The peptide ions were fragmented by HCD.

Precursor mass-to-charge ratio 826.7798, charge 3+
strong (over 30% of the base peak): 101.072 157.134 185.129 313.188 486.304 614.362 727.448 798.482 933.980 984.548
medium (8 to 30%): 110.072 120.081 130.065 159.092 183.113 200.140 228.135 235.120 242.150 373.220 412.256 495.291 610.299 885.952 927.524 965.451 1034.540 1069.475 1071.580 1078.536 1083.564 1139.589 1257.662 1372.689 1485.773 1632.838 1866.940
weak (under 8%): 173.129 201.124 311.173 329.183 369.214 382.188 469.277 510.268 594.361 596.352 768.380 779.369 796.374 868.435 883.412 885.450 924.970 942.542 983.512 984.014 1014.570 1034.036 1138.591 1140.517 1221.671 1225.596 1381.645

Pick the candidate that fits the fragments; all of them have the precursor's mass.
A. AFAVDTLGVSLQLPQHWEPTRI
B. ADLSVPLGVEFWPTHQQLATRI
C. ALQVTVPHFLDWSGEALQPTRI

Option C.

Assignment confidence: 99%
Peak identities: 486.304 is y4, 157.134 is a2, 933.980 is y16++, 313.188 is b3, 101.072 is imm. Q, 614.362 is y5, 984.548 is y9, 727.448 is y6, 798.482 is y7, 185.129 is b2, 1372.689 is y12, 235.120 is int(PH), 1257.662 is y11, 1071.580 is y10, 1485.773 is y13, 610.299 is int(PHFLD), 159.092 is imm. W, 1632.838 is y14, 1083.564 is y19++, 120.081 is imm. F, 242.150 is int(LQ), 200.140 is int(QV-CO), 228.135 is int(QV), 927.524 is y8, 412.256 is b4, 1866.940 is y16, 495.291 is b5-H2O, 1034.540 is y18++ 13C, 110.072 is imm. H, 183.113 is int(VT-H2O), 382.188 is int(PHF), 594.361 is b6-H2O, 469.277 is y4-NH3, 924.970 is y16-H2O++, 201.124 is int(VT), 984.014 is y17++ 13C, 311.173 is int(QVT-H2O), 1221.671 is b11, 173.129 is int(VT-CO), 796.374 is int(PHFLDW), 596.352 is y5-H2O, 885.450 is y15++, 983.512 is y17++, 1034.036 is y18++, 1138.591 is y20-H2O++, 329.183 is int(QVT)